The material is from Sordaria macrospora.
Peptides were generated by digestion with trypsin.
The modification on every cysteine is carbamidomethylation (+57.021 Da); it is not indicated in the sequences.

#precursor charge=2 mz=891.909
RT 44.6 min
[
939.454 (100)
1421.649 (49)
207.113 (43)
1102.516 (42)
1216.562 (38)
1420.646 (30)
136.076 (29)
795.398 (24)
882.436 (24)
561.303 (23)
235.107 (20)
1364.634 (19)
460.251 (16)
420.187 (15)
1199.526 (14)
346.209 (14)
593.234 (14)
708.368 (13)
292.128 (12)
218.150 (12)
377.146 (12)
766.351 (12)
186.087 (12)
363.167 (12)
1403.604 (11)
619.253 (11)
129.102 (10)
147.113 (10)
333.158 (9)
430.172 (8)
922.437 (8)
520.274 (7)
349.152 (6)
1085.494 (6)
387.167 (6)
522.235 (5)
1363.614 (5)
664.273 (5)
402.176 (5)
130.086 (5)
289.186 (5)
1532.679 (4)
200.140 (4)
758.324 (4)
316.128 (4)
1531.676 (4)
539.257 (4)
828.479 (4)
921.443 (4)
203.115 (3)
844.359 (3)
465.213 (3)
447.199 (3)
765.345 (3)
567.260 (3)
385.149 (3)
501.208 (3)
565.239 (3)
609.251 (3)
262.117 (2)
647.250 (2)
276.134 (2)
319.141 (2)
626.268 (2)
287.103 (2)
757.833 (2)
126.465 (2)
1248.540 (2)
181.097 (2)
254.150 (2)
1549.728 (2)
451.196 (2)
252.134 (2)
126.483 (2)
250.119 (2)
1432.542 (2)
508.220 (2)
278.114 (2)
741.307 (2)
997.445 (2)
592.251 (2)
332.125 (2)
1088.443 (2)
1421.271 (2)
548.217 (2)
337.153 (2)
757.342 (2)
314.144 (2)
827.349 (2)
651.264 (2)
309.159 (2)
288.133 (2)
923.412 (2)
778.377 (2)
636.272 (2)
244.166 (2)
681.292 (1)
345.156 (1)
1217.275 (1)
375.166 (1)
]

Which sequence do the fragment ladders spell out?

With a charge of 2+, the precursor at m/z 891.909 amounts to 1781.803 Da as a neutral molecule.

In the y series, reading runs from the C-terminus and begins at water plus a proton (19.018):
y1 147.113: +128.095 = K
y2 218.150: +71.037 = A
y3 289.186: +71.036 = A
y4 346.209: +57.023 = G
y5 460.251: +114.042 = N
y6 561.303: +101.052 = T
y7 708.368: +147.065 = F
y8 795.398: +87.030 = S
y9 882.436: +87.038 = S
y10 939.454: +57.018 = G
y11 1102.516: +163.062 = Y
y12 1216.562: +114.046 = N
y13 1363.614: +147.052 = F
y14 1420.646: +57.032 = G
Between the last y ion and the whole peptide (MH+): 362.16 = a stretch that the mass alone does not identify

The b series goes from the N-terminus, and its starting value is a proton (1.007):
b2 235.107: +234.100 = a gap that could be A + Y, or F + S, or H + P
b3 363.167: +128.060 = Q
b4 420.187: +57.020 = G
b5 567.260: +147.073 = F
b6 681.292: +114.032 = N
b7 844.359: +163.067 = Y

Partial sequence: {234.100}QGFNYGSSFTNGAAK.

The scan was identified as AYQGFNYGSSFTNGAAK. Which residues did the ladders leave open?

The gap of 234.100 is AY, calculated 234.100.
Its calculated mass is 1781.801 Da, and the precursor gives 1781.803.

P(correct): 99%
Fragment ions: y1-H2O (129.102), y1-NH3 (130.086), imm(Y) (136.076), y1 (147.113), QG internal (186.087), y2-H2O (200.140), a2 (207.113), y2 (218.150), b2 (235.107), NY-CO internal (250.119), FN internal (262.117), NY internal (278.114), y3 (289.186), YQ internal (292.128), NGAA internal (314.144), GFN internal (319.141), QGF internal (333.158), b3-H2O (345.156), y4 (346.209), YQG internal (349.152), b3 (363.167), b4-H2O (402.176), b4 (420.187), QGFN internal (447.199), y5 (460.251), a5 (539.257), y6 (561.303), b5 (567.260), b6-NH3 (664.273), b6 (681.292), y7 (708.368), y15-NH3²⁺ (766.351), y8-NH3 (778.377), y8 (795.398), b7 (844.359), y9 (882.436), y10-H2O (921.443), y10 (939.454), y11-NH3 (1085.494), y11 (1102.516), y12-NH3 (1199.526), y12 (1216.562), y13 (1363.614), y14 (1420.646), y14 13C (1421.649), y15-NH3 (1531.676), y15-NH3 13C (1532.679)